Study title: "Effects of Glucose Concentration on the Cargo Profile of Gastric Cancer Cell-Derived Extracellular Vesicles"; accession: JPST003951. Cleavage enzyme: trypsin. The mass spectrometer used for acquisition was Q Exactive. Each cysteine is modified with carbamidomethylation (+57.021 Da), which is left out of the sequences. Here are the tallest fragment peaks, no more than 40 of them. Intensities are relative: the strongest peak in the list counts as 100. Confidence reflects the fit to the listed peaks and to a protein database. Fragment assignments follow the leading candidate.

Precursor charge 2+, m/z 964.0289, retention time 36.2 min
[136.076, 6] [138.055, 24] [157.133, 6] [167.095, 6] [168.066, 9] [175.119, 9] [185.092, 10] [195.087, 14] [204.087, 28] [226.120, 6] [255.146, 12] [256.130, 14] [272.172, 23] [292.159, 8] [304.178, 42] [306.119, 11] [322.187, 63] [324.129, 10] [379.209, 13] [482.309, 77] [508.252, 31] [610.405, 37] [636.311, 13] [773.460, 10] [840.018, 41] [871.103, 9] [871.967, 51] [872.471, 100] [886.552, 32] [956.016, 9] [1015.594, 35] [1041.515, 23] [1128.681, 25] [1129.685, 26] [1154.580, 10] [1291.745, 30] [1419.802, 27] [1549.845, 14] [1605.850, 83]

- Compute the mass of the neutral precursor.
  M = (m/z − 1.00728) × 2 = 1926.043 Da.

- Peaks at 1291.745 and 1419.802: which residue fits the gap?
  A residue mass of 128.059, that of glutamine (Q), matches the observed gap of 128.057.

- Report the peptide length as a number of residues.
  Number of residues: 16.

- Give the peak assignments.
  136.076 Imm-Y
157.133 a2
175.119 y1
195.087 int HG
255.146 y2-NH3
272.172 y2
304.178 b3-H2O
306.119 int HGE-H2O
322.187 b3
324.129 int HGE
379.209 b4
482.309 y4
508.252 b5
610.405 y5
636.311 b6
773.460 y6
871.967 y14++
872.471 y14++ iso1
886.552 y7
1015.594 y8
1128.681 y9
1129.685 y9 iso1
1154.580 b10
1291.745 y10
1419.802 y11

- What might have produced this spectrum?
  ALHGEQYLELYKPLPR
Assignment confidence: 99%

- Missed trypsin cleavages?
  None present.